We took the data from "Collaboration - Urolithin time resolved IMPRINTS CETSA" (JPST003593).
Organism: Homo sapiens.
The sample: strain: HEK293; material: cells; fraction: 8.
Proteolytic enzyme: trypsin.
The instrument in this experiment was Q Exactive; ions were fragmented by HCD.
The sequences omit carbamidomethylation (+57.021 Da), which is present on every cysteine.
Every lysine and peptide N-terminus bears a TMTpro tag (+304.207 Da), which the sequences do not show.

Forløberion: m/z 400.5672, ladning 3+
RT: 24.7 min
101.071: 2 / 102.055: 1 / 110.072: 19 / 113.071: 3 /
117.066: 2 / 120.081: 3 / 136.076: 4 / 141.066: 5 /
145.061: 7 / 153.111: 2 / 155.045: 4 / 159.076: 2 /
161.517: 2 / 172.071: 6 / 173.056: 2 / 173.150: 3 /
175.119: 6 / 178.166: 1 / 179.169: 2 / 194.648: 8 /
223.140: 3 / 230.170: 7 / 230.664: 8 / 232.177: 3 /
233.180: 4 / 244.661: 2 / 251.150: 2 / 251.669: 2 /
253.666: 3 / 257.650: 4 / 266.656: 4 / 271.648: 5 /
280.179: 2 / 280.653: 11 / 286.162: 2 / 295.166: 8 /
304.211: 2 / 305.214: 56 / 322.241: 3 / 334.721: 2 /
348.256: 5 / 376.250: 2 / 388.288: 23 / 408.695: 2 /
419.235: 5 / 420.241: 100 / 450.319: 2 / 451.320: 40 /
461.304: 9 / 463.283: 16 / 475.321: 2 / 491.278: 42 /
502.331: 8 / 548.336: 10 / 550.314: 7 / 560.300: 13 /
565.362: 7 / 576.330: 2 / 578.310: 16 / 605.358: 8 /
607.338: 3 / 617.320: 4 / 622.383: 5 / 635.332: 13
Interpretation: SDAGGGK
Chance of being right: 0.60
Close rivals: DSAGGGK (confidence 0.15)
The order of two neighbouring residues is in doubt.
Precursor neutral mass: 1198.680 Da
Peak assignments (best match): 172.071 (GGG internal), 305.214 (cleaved tag), 451.320 (y1), 548.336 (y3-NH3), 550.314 (a3), 560.300 (b3-H2O), 565.362 (y3), 578.310 (b3), 605.358 (y4-NH3), 607.338 (a4), 617.320 (b4-H2O), 622.383 (y4), 635.332 (b4)